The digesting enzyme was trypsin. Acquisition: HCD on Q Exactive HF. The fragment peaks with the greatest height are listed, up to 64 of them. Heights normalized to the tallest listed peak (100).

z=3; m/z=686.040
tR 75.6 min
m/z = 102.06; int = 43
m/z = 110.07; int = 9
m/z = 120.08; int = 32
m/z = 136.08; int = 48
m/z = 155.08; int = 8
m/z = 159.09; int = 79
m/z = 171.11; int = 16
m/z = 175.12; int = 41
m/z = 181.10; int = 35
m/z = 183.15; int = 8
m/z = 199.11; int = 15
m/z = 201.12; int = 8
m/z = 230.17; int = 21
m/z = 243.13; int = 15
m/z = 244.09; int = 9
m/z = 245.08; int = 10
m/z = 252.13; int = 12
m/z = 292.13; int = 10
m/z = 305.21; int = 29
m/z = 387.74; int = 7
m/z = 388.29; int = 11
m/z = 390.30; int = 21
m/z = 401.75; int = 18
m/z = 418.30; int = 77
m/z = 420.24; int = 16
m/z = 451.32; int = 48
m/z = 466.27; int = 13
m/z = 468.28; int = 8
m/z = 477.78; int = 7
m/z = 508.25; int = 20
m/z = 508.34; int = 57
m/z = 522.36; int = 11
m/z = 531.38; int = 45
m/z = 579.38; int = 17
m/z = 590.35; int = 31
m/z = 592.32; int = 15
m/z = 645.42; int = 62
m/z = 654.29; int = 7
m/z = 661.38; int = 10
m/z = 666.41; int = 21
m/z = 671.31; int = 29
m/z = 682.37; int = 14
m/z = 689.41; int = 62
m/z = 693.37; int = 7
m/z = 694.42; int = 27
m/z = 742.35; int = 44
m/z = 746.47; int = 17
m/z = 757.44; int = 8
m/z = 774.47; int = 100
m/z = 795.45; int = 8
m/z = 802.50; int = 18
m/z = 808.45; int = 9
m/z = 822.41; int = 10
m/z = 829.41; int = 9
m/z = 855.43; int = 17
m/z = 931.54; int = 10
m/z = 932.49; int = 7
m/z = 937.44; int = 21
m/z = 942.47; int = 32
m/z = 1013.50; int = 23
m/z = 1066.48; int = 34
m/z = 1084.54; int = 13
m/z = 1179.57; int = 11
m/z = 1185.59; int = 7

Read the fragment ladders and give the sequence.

The precursor ion at m/z 686.040 carries charge 3+, so its neutral mass is 2055.098 Da.

From the C-terminus, the y series, with water plus one proton (19.018) as its origin:
y1 175.12: +156.10 = R
y(n) 508.25: +333.13 = perhaps F + W, or M(+15.99) + W (order unknown)
y(n) 671.31: +163.06 = Y
y(n) 742.35: +71.04 = A
y(n) 855.43: +113.08 = L/I
y(n) 942.47: +87.04 = S
y(n) 1013.50: +71.03 = A
y(n) 1084.54: +71.04 = A
y(n) 1185.59: +101.05 = T
The gap from the last y ion to the whole peptide (MH+) is 870.52, which corresponds to an open gap

The b-ion series, read from the N-terminus, with a start of 1.007 (one proton):
b1 418.30: +417.29 = L/I with the terminal +304.21
b2 531.38: +113.08 = L/I
b3 645.42: +114.04 = N
b4 774.47: +129.05 = E

b 774.47 plus y 1185.59 differs from the neutral mass plus two protons by 97.05 = P

The steps fix (+304.21)-LLNEPTAASLAY<gap 333.13>R, where a mass stands for residues that they leave open. Each L may be isoleucine.

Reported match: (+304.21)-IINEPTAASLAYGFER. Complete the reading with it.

333.13 Da is GFE, whose residues add up to 333.132.
Peptide mass: 2055.096 Da (calculated).

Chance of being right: 0.99
Marked peaks: immonium E 102.06 | immonium F 120.08 | immonium Y 136.08 | PT-CO internal 171.11 | y1 175.12 | PT-H2O internal 181.10 | PT internal 199.11 | SL internal 201.12 | NE internal 244.09 | AYG internal 292.13 | cleaved tag 305.21 | a1 390.30 | b1 418.30 | y4 508.25 | b2 531.38 | b3 645.42 | y5-NH3 654.29 | y5 671.31 | y6 742.35 | a4 746.47 | b4-NH3 757.44 | b4 774.47 | y7 855.43 | y8 942.47 | y9 1013.50 | y10 1084.54 | y11 1185.59